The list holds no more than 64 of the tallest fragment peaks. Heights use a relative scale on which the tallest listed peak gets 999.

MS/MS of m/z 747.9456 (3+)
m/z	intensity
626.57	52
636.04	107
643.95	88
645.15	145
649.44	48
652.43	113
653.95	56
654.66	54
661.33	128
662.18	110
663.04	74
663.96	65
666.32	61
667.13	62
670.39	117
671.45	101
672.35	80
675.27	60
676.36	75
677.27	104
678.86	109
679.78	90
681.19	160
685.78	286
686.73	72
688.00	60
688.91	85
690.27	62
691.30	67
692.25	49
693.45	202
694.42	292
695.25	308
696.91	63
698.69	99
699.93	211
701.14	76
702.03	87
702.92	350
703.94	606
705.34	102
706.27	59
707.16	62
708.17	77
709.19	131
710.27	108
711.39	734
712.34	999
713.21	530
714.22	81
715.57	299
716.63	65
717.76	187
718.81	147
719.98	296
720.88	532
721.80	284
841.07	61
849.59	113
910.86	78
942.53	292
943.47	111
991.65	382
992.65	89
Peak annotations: 675.27 -> y(10) 2+, 991.65 -> y(16) 2+, 715.57 -> precursor-H3PO4 3+
Interpretation: M[Oxidation]LGEDSDEEEEM[Oxidation]DTS[Phospho]ERK, 40% / M[Oxidation]LGEDS[Phospho]DEEEEM[Oxidation]DTSERK, 35% / M[Oxidation]LGEDSDEEEEM[Oxidation]DT[Phospho]SERK, 10%
Localization is not certain.
From protein: Kanadaptin (SLC4A1AP, Q9BWU0) | Measured neutral mass: 2240.815 Da

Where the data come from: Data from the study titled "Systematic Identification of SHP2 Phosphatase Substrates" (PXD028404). The sample was taken from Homo sapiens. The sample: strain: HEK293 SHP2 knockout; material: cells; genotype: wild-type SHP2; treatment: EGF. The sample was digested using trypsin. The measurements used LTQ Orbitrap Velos as the mass spectrometer and CID for fragmentation. The fragment scans are low resolution (about ±0.5 m/z).